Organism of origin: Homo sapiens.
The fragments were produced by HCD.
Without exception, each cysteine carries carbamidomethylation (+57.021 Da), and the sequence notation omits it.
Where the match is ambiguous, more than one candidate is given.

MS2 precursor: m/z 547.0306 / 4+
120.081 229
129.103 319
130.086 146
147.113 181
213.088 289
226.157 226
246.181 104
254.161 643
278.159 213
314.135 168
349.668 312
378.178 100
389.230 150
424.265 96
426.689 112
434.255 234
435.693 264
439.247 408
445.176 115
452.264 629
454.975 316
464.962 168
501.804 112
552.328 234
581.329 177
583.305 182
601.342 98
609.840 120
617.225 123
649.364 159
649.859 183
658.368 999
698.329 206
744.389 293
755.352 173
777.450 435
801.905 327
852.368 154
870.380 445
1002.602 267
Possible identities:
1. PRPTMDGDPDTPKPVSFTVK (confident)
Mods: none; Chemical formula: C96H153N25O31S; Calculated monoisotopic mass: 2184.0885 Da; Mass error: +2.2 ppm; Share of listed intensity explained: 92%; Bonds covered: 13 of 19; Protein match: Cathelicidin antimicrobial peptide (CAMP, P49913); Order taken from the database: P1-R2, P3-T4, P12-K13, P14-V15, S16-T18
Fragment matches: 120.081 (immonium F), 129.103 (y1-H2O), 130.086 (y1-NH3), 147.113 (y1), 213.088 (int DP), 226.157 (int PK), 246.181 (y2), 254.161 (b2), 314.135 (int PDT), 349.668 (b6^2), 378.178 (b7^2), 389.230 (y7^2), 424.265 (a4), 426.689 (b8-H2O^2), 434.255 (b4-H2O), 435.693 (b8^2), 439.247 (y12^3), 445.176 (int PTMD), 452.264 (b4), 501.804 (y9^2), 552.328 (y10^2), 581.329 (y5), 583.305 (b5), 609.840 (y11^2), 617.225 (int PTMDGD), 649.364 (y12-H2O^2), 649.859 (y12-NH3^2), 658.368 (y12^2), 698.329 (b6), 744.389 (y14^2), 755.352 (b7), 777.450 (y7), 801.905 (y15^2), 852.368 (b8-H2O), 870.380 (b8), 1002.602 (y9)